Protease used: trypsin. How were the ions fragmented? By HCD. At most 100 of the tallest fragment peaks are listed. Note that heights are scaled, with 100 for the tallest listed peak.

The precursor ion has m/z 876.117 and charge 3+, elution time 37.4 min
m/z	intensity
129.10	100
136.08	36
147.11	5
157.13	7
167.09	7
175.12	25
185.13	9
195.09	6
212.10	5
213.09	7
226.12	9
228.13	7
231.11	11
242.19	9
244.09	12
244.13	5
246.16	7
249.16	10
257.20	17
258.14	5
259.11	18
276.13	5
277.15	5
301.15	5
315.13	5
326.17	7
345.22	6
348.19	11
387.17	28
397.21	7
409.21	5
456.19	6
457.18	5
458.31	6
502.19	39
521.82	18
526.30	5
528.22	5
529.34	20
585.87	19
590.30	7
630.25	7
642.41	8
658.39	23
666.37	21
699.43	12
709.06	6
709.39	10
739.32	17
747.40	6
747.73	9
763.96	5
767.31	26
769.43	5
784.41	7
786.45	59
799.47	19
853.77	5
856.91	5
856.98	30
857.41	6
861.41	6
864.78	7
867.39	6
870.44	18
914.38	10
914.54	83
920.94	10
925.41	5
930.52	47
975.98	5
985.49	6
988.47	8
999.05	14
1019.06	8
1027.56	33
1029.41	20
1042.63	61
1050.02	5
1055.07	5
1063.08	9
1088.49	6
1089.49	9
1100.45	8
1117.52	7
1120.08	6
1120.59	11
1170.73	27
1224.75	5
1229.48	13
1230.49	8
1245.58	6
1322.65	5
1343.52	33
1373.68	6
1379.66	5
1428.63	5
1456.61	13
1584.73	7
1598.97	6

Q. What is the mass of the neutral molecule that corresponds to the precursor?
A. (m/z − 1.00728) × 3 = 2625.329 Da.

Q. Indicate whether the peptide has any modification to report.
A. Yes, namely cyclisation to pyroglutamate on the N-terminus.

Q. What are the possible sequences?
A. [-17.0265]-QFQDAGHFDAENIKKKQEALVAR
Confidence: very strong, 99%

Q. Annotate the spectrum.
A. 175.12 [y1], 246.16 [y2], 345.22 [y3], 458.31 [y4], 529.34 [y5], 658.39 [y6], 786.45 [y7], 914.54 [y8], 1042.63 [y9], 521.82 [y9^2+], 1170.73 [y10], 585.87 [y10^2+], 642.41 [y11^2+], 699.43 [y12^2+], 763.96 [y13^2+], 799.47 [y14^2+], 856.98 [y15^2+], 930.52 [y16^2+], 999.05 [y17^2+], 1027.56 [y18^2+], 1063.08 [y19^2+], 1120.59 [y20^2+], 747.40 [y20^3+], 259.11 [b2], 387.17 [b3], 502.19 [b4], 630.25 [b6], 767.31 [b7], 914.38 [b8], 1029.41 [b9], 1100.45 [b10], 1229.48 [b11], 1343.52 [b12], 1456.61 [b13], 856.91 [b15^2+], 920.94 [b16^2+], 975.98 [b17-H2O^2+], 231.11 [a2], 739.32 [a7], 870.44 [parent-NH3^3+], 157.13 [AL-CO internal], 167.09 [GH-CO internal], 185.13 [AL internal], 195.09 [GH internal], 228.13 [NI internal], 242.19 [IK internal], 244.09 [QD internal], 257.20 [KK internal], 276.13 [FQ internal], 315.13 [QDA internal], 457.18 [GHFD internal], 747.73 [y20^3+ isotope], 857.41 [b15^2+ isotope]